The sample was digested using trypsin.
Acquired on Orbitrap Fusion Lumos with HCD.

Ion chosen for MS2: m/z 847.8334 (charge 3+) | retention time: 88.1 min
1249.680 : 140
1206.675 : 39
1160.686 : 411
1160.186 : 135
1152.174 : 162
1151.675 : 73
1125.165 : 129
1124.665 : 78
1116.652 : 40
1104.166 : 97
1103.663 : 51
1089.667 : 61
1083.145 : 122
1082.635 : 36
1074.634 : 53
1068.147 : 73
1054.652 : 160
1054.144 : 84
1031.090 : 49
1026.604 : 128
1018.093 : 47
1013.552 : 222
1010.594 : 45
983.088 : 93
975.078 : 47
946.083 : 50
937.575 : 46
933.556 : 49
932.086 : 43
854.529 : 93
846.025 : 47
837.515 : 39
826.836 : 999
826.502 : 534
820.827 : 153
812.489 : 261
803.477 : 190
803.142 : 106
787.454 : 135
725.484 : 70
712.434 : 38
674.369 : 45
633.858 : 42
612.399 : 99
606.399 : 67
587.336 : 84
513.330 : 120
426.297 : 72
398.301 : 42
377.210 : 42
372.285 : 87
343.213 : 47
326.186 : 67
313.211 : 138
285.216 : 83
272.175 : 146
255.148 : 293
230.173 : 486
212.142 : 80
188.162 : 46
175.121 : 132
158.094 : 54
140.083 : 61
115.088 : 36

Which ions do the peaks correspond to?
mz,ion
175.121,y1
272.175,y2
343.213,y3
587.336,y5
674.369,y6
787.454,y7
1013.552,y9
633.858,y11++
812.489,y12++
933.556,y14++
983.088,y15++
1083.145,y17++
377.210,b1
1026.604,b14++
158.094,y1-NH3
255.148,y2-NH3
326.186,y3-NH3
1249.680,y11-NH3
803.477,y12-H2O++
1074.634,y17-NH3++
426.297,b2-CH4SO
513.330,b3-CH4SO
612.399,b4-CH4SO
725.484,b5-CH4SO
854.529,b6-CH4SO
1018.093,b14-NH3++
826.502,prec-CH4SO+++
230.173,intact tag
826.836,prec-CH4SO+++ 13C

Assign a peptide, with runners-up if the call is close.
1. [+229.1629]-M[+15.9949]LSVIEK[+229.1629]PRPELSPFAPR - 99%

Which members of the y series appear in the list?
y1, y2, y3, y5, y6, y7, y9, y11, y12, y14, y15 and y17.